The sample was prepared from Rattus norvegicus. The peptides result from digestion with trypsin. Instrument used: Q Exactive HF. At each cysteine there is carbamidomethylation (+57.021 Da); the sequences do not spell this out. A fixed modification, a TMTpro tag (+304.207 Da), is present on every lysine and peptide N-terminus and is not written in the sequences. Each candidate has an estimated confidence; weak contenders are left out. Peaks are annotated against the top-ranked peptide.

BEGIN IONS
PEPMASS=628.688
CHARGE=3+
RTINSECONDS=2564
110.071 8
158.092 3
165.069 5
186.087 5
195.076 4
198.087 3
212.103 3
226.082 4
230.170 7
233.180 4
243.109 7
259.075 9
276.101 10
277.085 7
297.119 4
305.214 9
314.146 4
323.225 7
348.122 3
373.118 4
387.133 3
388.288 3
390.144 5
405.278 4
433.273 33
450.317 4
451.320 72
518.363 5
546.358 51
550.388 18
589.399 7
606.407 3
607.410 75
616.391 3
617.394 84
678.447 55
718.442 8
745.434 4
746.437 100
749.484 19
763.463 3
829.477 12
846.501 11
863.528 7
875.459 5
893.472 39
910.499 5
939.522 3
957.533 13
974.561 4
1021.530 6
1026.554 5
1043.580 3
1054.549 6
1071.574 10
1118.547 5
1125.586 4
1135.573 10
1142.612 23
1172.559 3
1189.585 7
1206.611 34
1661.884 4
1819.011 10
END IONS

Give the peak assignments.
158.092 (int. NA-CO); 186.087 (int. NA); 243.109 (int. QN); 259.075 (int. EM(ox)-H2O); 276.101 (int. M(ox)Q); 277.085 (int. EM(ox)); 305.214 (tag ion); 314.146 (int. QNA); 348.122 (int. AEM(ox)); 390.144 (int. M(ox)QN); 405.278 (a1); 433.273 (b1); 451.320 (y1); 518.363 (a2); 546.358 (b2); 550.388 (y2); 589.399 (a3); 607.410 (y3); 617.394 (b3); 678.447 (y4); 718.442 (a4); 746.437 (b4); 749.484 (y5); 829.477 (b5-CH4SO); 846.501 (y6-NH3); 863.528 (y6); 875.459 (b5-H2O); 893.472 (b5); 957.533 (b6-CH4SO); 974.561 (y7-NH3); 1021.530 (b6); 1071.574 (b7-CH4SO); 1118.547 (b7-NH3); 1135.573 (b7); 1142.612 (b8-CH4SO); 1189.585 (b8-NH3); 1206.611 (b8)

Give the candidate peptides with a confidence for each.
QLAEM(ox)QNAAGVK [0.99]